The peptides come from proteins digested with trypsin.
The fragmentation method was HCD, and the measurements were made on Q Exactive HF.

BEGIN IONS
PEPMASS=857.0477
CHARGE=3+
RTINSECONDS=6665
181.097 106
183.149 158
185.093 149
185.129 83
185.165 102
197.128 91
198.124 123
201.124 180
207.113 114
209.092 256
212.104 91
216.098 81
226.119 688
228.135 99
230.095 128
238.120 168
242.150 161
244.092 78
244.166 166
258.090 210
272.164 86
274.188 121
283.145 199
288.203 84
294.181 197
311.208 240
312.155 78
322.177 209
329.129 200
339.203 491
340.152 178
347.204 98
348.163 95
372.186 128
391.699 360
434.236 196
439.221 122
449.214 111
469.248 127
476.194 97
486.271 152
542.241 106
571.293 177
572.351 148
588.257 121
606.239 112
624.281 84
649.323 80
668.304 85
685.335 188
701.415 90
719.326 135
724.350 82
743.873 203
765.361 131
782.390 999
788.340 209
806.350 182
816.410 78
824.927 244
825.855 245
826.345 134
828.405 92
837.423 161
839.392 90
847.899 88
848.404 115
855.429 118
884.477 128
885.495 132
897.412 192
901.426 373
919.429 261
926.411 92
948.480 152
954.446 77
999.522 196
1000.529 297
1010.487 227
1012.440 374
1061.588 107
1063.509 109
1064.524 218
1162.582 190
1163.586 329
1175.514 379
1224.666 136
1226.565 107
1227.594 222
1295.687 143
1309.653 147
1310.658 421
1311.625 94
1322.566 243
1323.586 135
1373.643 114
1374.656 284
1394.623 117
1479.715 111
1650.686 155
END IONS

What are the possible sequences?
{"SFSHM(ox)LSLPC(cam)AFYDDPNHSATR": 0.99}

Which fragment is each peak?
y3 at 347.204, y4 at 434.236, y5 at 571.293, y6 at 685.335, y7 at 782.390, y7^2 at 391.699, y8 at 897.412, y8^2 at 449.214, y9 at 1012.440, y10 at 1175.514, y10^2 at 588.257, y11 at 1322.566, y14 at 1650.686, y14^2 at 825.855, b5 at 606.239, b6 at 719.326, b7 at 806.350, b8 at 919.429, b11^2 at 624.281, b12 at 1394.623, y6-NH3 at 668.304, y7-NH3 at 765.361, b7-H2O at 788.340, b8-H2O at 901.426, a2 at 207.113, PC(cam)A internal at 329.129, PC(cam)AF internal at 476.194

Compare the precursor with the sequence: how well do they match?
Calculated m/z 857.0460 implies an error of +2.0 ppm.

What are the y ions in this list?
y3, y4, y5, y6, y7, y8, y9, y10, y11 and y14.

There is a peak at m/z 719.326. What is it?
The signal at m/z 719.326 is annotated b6: the first 6 residues (SFSHML), charge 1+.